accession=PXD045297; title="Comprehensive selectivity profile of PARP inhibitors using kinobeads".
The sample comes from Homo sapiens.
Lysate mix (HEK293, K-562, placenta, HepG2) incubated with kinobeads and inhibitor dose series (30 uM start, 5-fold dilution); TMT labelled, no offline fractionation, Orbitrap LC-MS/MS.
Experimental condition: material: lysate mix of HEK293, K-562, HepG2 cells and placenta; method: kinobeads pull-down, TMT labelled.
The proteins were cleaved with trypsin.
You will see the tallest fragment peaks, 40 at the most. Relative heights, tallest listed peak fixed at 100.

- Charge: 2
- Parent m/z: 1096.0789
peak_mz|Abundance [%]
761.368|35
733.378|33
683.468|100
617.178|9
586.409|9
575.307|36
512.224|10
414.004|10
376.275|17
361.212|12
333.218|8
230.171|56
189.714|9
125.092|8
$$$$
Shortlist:
1) (+229.16)-MVDGEPPYFNEPPLK(+229.16) | 90%
PTMs: a TMT 6/10/11-plex tag on the N-terminus and a TMT 6/10/11-plex tag on K15
Bonds covered: 6 of 14
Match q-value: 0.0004
From protein: Serine/threonine-protein kinase PAK 4 (PAK4, O96013)
Organism: Homo sapiens
Neutral mass: 2190.143 Da
Specificity: one end was not made by the enzyme
Order not shown by the fragments: V2-D3, G4-E5, P6-E11, P13-L14
Ions assigned: 376.275 y1, 586.409 y3, 683.468 y4, 361.212 b1, 575.307 b3, 761.368 b5, 333.218 a1, 733.378 a5, 230.171 tag ion